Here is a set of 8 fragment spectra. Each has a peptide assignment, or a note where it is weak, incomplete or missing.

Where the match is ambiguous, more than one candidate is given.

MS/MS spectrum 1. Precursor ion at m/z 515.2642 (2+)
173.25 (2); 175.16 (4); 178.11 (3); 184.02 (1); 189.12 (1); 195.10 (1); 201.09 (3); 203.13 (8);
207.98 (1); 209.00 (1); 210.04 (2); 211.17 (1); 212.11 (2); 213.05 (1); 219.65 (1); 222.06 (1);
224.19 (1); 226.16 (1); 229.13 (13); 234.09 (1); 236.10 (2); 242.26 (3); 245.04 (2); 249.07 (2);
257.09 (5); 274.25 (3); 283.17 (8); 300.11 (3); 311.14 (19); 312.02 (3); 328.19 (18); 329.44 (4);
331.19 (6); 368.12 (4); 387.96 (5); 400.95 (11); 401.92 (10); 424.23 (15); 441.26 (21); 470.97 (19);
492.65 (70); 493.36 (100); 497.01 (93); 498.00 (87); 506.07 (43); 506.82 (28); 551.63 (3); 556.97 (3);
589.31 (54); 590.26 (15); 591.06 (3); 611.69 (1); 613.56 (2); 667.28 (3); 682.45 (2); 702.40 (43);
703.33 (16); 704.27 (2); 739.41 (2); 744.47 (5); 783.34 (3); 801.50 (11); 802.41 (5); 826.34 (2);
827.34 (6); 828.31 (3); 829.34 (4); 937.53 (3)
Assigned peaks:
y5	589.31
y6 +I	702.40
y7 +V	801.50
b2 +[Carbamidomethyl]-NG	229.13
b3 +V	328.19
b4 +I	441.26
b6 +PE	667.28
b2-NH3	212.11
b3-NH3	311.14
b4-NH3	424.23
a2	201.09
a3	300.11
precursor-H2O++	506.07
y5 iso1	590.26
y6 iso1	703.33
y7 iso1	802.41
Peptide matches: {"[Carbamidomethyl]-NGVIPEESK": "tentative, 50%", "none of these": "tentative, 50%"}

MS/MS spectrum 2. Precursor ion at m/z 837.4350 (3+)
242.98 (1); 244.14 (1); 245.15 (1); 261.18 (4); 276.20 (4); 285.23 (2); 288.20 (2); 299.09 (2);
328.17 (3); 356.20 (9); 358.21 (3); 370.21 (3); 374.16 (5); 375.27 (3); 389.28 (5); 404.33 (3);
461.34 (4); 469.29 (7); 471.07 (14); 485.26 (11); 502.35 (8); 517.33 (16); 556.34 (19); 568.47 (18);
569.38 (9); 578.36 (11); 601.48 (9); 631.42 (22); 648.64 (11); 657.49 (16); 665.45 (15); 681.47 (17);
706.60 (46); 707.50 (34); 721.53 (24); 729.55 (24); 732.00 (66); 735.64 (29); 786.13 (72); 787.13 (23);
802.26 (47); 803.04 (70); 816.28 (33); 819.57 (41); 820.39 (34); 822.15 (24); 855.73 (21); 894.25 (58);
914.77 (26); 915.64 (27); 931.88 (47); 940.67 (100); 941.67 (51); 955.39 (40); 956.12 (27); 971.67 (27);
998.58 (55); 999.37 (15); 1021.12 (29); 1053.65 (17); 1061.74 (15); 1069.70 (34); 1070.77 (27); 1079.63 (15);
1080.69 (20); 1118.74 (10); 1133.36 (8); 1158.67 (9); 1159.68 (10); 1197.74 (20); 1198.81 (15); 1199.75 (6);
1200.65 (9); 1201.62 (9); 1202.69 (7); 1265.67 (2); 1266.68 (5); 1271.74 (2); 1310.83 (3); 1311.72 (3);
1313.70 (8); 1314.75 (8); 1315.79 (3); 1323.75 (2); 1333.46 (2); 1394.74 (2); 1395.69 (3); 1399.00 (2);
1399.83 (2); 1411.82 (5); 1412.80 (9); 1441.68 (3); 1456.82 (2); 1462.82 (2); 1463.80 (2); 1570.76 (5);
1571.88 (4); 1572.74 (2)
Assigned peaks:
y2 +TR	276.20
y3 +L	389.28
y4 +L	502.35
y5 +E	631.42
y8 +PLV	940.67
y8++	471.07
y9 +E	1069.70
y10 +Q	1197.74
y11 +L	1310.83
y19++	1080.69
b11	1200.65
b12 +L	1313.70
b12++	657.49
b13 +Q	1441.68
b13++	721.53
b14 +E	1570.76
b14++	786.13
b19++	1061.74
y12-NH3	1456.82
b4-H2O	404.33
b12-H2O++	648.64
b21-H2O++	1159.68
y8 iso1	941.67
y9 iso1	1070.77
y10 iso1	1198.81
b11 iso1	1201.62
y11 iso1	1311.72
b14 iso1	1571.88
Peptide matches: {"VHNAN[Deamidated]GISQDYLQEPLVELLTR": "leaning, 80%", "VHN[Deamidated]ANGISQDYLQEPLVELLTR": "doubtful, 10%", "VHNANGISQ[Deamidated]DYLQEPLVELLTR": "doubtful, 5%"}

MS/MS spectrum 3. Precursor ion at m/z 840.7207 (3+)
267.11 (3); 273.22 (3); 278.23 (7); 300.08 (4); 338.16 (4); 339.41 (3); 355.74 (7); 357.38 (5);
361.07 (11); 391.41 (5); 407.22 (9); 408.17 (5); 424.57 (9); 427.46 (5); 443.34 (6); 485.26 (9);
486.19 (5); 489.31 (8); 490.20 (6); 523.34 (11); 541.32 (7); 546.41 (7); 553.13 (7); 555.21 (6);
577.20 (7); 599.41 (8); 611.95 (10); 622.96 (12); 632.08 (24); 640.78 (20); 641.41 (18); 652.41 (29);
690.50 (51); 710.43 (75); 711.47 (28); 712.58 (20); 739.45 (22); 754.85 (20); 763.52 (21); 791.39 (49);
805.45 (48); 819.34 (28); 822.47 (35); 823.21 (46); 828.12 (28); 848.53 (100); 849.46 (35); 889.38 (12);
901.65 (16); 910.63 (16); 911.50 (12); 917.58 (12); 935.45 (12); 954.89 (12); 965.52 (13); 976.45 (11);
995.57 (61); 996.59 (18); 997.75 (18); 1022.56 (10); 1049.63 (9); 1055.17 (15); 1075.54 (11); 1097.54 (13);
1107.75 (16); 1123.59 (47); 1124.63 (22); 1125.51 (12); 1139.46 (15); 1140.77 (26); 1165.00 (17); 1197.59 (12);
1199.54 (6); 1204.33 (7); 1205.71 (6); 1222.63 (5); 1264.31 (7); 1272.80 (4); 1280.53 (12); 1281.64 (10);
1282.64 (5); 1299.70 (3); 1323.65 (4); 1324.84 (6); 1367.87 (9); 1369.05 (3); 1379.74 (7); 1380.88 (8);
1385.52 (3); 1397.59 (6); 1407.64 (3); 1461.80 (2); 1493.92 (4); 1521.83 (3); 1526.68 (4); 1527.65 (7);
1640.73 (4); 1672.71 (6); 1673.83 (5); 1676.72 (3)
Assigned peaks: none
Peptide matches: none found

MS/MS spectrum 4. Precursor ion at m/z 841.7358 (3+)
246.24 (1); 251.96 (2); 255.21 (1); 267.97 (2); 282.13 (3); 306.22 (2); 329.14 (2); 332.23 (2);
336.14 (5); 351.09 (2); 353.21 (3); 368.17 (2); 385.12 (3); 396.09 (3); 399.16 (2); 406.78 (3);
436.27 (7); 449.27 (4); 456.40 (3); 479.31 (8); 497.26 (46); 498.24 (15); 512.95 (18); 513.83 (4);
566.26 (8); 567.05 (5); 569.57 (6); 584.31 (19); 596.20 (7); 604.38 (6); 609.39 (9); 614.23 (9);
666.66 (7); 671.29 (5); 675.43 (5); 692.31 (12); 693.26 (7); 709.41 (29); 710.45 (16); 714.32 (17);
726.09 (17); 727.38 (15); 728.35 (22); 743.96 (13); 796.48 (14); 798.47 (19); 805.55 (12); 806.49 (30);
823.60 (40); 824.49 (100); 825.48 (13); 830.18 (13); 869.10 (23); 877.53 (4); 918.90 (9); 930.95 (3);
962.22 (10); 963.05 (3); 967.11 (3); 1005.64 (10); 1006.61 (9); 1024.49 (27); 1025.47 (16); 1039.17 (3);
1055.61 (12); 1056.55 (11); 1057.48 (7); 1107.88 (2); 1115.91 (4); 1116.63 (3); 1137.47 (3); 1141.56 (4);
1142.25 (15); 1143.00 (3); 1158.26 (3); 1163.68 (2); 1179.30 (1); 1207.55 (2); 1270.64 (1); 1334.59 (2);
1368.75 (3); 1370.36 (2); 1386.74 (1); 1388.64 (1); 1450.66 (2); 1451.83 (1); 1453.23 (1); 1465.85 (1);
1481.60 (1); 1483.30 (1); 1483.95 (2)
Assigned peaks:
y5	604.38
y7++ +AH	406.78
y9 +PD	1024.49
y9++	512.95
y10 +I	1137.47
y13 +PSE	1450.66
y13++	726.09
y16++ +ANT	869.10
y17++ +V	918.90
y18++ +S	962.22
y19++ +S	1005.64
y22++ +GNT	1141.56
b14	1386.74
y15-H2O++	824.49
b3-NH3	282.13
b5-NH3	497.26
b6-NH3	584.31
b7-NH3	671.29
b11-H2O	1055.61
b5-NH3 iso1	498.24
y9 iso1	1025.47
y13 iso1	1451.83
Peptide matches: {"QLGNTSSVANTPSEIPDAHKAEQE": "fairly confident, 90%"}
Modified residues: none; Matched intensity: 42%; Specificity: one end was not made by the enzyme

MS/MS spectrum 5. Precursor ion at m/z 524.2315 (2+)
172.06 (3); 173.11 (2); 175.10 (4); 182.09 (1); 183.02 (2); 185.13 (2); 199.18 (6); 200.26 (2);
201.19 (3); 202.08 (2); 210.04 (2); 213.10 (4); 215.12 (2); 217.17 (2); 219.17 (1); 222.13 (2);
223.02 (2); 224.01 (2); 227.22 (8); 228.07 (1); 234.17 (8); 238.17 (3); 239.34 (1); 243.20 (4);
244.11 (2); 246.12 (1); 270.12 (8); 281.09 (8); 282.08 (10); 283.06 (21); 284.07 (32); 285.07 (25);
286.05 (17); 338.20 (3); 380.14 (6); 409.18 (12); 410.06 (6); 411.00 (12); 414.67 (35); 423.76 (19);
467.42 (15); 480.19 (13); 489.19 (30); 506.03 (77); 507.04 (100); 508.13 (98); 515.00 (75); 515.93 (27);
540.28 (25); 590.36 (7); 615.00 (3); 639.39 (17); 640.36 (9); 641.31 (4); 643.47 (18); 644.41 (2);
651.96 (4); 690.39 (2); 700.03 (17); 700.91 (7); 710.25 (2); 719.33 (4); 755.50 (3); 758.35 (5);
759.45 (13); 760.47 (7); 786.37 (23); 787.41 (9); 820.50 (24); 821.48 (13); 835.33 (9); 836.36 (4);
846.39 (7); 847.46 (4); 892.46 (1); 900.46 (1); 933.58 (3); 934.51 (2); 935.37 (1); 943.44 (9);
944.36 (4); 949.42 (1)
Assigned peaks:
y1 +R	175.10
y2 +Y	338.20
y4 +N[Deamidated]S	540.28
y5 +V	639.39
y6 +M[Oxidation]	786.37
y7 +F	933.58
y7++	467.42
b3 +NFM[Oxidation]	409.18
a2	234.17
precursor-H2O++	515.00
y5 iso1	640.36
y6 iso1	787.41
y7 iso1	934.51
Peptide matches: {"NFM[Oxidation]VN[Deamidated]SYR": "fairly confident, 95%"}
Modified residues: oxidation on M3 and deamidation on N5; Matched intensity: 21%; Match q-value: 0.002

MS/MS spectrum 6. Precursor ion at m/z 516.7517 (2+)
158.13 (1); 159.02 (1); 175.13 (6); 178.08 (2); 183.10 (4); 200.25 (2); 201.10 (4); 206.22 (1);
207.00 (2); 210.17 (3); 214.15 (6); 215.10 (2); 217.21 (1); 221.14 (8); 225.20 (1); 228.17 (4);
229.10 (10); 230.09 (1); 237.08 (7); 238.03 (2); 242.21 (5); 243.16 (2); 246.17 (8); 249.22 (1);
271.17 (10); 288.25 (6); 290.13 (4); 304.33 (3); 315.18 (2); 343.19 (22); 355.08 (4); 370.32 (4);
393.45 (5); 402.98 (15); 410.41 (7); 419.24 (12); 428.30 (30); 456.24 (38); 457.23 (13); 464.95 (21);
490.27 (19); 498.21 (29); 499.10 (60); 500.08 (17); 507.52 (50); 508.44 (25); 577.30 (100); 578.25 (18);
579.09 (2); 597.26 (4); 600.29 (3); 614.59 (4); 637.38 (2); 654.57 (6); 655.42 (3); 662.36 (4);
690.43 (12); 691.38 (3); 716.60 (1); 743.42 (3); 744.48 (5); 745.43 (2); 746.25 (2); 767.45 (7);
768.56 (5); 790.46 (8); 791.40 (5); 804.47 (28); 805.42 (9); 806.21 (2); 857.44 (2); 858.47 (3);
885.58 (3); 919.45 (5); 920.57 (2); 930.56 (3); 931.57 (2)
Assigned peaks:
y1 +R	175.13
y2 +D	290.13
y3 +E	419.24
y4 +A	490.27
y5 +S	577.30
y6 +I	690.43
y7 +N	804.47
y7++	402.98
y8 +N[Deamidated]	919.45
b2 +IN[Deamidated]	229.10
b3 +N	343.19
b4 +I	456.24
b7 +SAE	743.42
b8 +D	858.47
b6-NH3	597.26
a2	201.10
a3	315.18
a4	428.30
precursor-H2O++	507.52
b4 iso1	457.23
y5 iso1	578.25
y6 iso1	691.38
y7 iso1	805.42
y8 iso1	920.57
Peptide matches: {"IN[Deamidated]NISAEDR": "fairly confident, 85%", "INN[Deamidated]ISAEDR": "doubtful, 10%"}
Modified residues: deamidation on N2; Matched intensity: 56%; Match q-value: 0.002

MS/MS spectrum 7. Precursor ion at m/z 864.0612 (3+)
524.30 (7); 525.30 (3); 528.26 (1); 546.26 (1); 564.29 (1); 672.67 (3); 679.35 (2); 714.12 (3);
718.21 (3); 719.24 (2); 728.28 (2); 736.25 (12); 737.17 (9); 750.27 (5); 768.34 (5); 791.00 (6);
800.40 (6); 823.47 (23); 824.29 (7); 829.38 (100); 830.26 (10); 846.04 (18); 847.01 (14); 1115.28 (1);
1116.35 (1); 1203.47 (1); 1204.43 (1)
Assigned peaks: none
Peptide matches: no confident match

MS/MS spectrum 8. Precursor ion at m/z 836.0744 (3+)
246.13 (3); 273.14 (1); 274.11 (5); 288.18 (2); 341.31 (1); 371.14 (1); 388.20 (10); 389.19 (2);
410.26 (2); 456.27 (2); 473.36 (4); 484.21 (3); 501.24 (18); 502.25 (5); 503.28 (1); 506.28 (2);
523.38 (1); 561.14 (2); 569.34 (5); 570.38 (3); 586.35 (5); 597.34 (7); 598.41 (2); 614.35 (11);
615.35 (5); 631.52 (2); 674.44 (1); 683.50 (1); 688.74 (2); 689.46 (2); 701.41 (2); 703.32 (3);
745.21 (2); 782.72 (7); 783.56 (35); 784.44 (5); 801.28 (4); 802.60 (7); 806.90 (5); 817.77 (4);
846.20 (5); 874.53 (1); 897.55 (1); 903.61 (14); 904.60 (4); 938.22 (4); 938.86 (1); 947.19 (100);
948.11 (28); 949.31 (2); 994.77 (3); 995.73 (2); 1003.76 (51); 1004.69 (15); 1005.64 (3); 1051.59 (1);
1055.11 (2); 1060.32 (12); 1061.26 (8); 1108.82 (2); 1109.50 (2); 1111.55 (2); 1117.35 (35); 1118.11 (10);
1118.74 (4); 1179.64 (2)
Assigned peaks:
y11++	631.52
y12++ +N[Deamidated]	688.74
y14++ +NI	802.60
y15++ +S	846.20
y16++ +D	903.61
y17++ +S	947.19
y18++ +I	1003.76
y19++ +L	1060.32
y20++ +N	1117.35
b2 +C[Carbamidomethyl]L	274.11
b3 +N	388.20
b4 +L	501.24
b5 +I	614.35
b6 +S	701.41
b4-NH3	484.21
b5-NH3	597.34
a2	246.13
a5	586.35
b3 iso1	389.19
b4 iso1	502.25
b5-NH3 iso1	598.41
b5 iso1	615.35
Peptide matches: {"C[Carbamidomethyl]LNLISDSNIN[Deamidated]NSSVAEKEEIR": "tentative, 50%", "C[Carbamidomethyl]LNLISDSNINN[Deamidated]SSVAEKEEIR": "doubtful, 25%", "C[Carbamidomethyl]LNLISDSN[Deamidated]INNSSVAEKEEIR": "doubtful, 10%"}

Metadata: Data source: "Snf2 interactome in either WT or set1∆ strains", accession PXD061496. The sample comes from Saccharomyces cerevisiae. The study asks whether the histone H3K4 methyltransferase complex SET1C/COMPASS interacts with and methylates the SWI/SNF remodeler subunit Snf2 in vivo. GFP-tagged Snf2 was affinity-purified with GFP nanobodies from wild-type and set1 deletion yeast strains (three biological replicates each, plus untagged controls), and co-purifying proteins and modifications were identified by LC-MS/MS. For digestion, trypsin was used. Note that the instrument was Orbitrap Fusion. Fragment masses are of low resolution, good to about 0.5 m/z.